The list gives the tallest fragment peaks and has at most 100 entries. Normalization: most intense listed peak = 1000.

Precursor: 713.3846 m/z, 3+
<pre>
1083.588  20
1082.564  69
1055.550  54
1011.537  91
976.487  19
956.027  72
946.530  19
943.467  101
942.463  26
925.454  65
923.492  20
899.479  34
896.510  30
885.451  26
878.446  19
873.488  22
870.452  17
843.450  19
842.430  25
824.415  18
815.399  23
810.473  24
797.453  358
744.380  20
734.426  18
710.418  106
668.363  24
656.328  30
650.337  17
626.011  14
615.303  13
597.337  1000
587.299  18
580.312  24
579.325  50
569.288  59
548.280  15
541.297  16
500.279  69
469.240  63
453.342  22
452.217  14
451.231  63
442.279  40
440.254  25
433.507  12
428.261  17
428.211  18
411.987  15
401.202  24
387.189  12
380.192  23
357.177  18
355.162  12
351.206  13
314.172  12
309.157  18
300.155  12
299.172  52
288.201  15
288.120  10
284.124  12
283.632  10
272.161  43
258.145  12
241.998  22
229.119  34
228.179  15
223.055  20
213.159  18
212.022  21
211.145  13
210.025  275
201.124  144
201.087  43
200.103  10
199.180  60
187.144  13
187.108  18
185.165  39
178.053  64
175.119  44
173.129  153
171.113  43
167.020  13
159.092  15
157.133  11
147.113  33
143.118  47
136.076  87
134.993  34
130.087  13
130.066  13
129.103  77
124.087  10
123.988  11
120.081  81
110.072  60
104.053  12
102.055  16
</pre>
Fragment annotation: y1 147.113; y5 500.279; y6 597.337; y6 2+ 299.172; y7 710.418; y8 797.453; y9 896.510; y10 1011.537; y11 1082.564; b2 201.124; b3 272.161; b4 401.202; b6 587.299; b8 815.399; b10 943.467; y1-H2O 129.103; y1-NH3 130.087; y6-NH3 580.312; y9-NH3 2+ 440.254; b6-H2O 569.288; b7-H2O 668.363; b10-H2O 925.454; a2 173.129; GL-CO internal 143.118; GL internal 171.113; SV internal 187.108; AE internal 201.087; LP internal 211.145; VE internal 229.119; AES internal 288.120; VEA internal 300.155; PPN internal 309.157; LAE internal 314.172; VEAG internal 357.177; PPNA internal 380.192; AESV internal 387.189; PPNAA internal 451.231; immonium E 102.055
Candidate: SLAESVVEAGLADVSLPPNAAK
Chance of being right: 99%
PTMs: none
Elemental formula: C93H156N24O33
Calculated monoisotopic mass: 2137.1267 Da
Precursor error: +2.5 ppm
Backbone bonds with an ion: 14 of 21
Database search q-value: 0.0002
Protein match: Nuclease domain containing protein (ACA1_023820, L8GSF0)
Location: 199-220
Order not shown by the fragments: S1-L2, S5-V6, V7-E8, A9-G10, P18-A21

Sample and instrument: This sample is of Acanthamoeba castellanii str. Neff origin. Proteomic identification of cyst wall proteins of Acanthamoeba castellanii from purified mature cyst walls. Biological replicates were digested in solution or in gel with trypsin or chymotrypsin and analysed by LC-MS/MS to identify lectin families. For digestion, trypsin was used.